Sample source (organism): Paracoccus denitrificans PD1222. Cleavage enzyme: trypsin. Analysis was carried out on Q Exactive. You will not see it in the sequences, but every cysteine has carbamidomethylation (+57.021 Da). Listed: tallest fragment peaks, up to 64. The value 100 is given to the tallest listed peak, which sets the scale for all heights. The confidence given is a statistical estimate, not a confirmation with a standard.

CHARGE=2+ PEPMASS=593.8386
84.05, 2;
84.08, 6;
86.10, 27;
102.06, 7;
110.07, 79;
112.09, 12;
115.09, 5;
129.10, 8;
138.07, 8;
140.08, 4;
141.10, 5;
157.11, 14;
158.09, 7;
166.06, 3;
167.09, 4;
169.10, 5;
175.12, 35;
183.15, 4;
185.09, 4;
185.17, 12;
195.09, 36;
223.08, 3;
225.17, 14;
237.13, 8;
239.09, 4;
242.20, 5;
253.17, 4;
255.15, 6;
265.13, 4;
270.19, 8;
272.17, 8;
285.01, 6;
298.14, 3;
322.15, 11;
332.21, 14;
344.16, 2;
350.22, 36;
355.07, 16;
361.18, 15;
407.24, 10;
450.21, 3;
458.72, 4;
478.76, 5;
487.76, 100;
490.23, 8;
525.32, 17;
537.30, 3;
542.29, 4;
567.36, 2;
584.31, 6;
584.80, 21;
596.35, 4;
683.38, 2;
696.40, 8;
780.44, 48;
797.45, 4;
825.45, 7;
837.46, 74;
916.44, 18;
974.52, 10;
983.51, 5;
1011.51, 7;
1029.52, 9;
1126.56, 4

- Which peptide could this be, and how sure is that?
  1. LVHGPSAPGVPR (prob. 99%)

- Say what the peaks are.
  - L/I immonium, 86.10
- H immonium, 110.07
- R-NH3 immonium, 112.09
- internal AP-CO, 141.10
- y1-H2O, 157.11
- y1-NH3, 158.09
- internal HG-CO, 167.09
- internal AP, 169.10
- y1, 175.12
- internal PS, 185.09
- a2, 185.17
- internal HG, 195.09
- internal VH, 237.13
- y2-NH3, 255.15
- y2, 272.17
- b3-H2O, 332.21
- b3, 350.22
- b4, 407.24
- y10-H2O++, 478.76
- y10++, 487.76
- y5, 525.32
- y11++, 537.30
- y6, 596.35
- y7, 683.38
- y8, 780.44
- y9, 837.46
- y10, 974.52
Looks chimeric with: RLPSIEEGER/2 at m/z 593.32, with b2 270.19, y3 361.18, y4 490.23, b5 567.36, b6 696.40, b7 825.45, y8 916.44, b9 1011.51, y9 1029.52